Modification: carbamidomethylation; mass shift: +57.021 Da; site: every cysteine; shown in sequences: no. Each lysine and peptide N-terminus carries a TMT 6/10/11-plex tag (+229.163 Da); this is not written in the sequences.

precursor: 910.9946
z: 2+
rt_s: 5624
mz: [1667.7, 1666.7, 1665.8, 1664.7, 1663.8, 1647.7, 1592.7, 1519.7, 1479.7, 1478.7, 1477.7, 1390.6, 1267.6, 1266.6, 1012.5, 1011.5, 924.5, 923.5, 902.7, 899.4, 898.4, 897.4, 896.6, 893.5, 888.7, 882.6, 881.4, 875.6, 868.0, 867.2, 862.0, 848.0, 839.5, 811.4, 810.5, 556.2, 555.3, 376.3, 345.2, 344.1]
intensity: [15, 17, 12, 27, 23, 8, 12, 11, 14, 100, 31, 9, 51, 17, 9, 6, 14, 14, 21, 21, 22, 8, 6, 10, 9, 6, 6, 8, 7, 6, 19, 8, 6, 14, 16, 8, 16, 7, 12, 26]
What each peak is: 898.4 -> y7, 1011.5 -> y8, 1266.6 -> y11, 1477.7 -> y13, 344.1 -> b1, 555.3 -> b3, 810.5 -> b6, 923.5 -> b7, 881.4 -> y7-NH3, 902.7 -> parent-NH3++, 556.2 -> b3 isotope
Putative peptide: NPNPSALPQLQEQR
Conf.: 90%
Modified residues: only the fixed ones | Formula: C75[13C]4H130N23[15N]O25 | Theoretical neutral mass: 1819.9743 Da | Share of listed intensity explained: 28% | Precursor neutral mass: 1819.975 Da

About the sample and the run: Sample species: Mus musculus. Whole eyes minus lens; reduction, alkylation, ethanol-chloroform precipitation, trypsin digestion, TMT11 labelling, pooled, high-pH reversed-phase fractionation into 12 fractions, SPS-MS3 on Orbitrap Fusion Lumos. Proteolysis was carried out with trypsin. Instrument = Orbitrap Fusion Lumos; fragmentation = CID. MS2 resolution: low (0.5 m/z tolerance).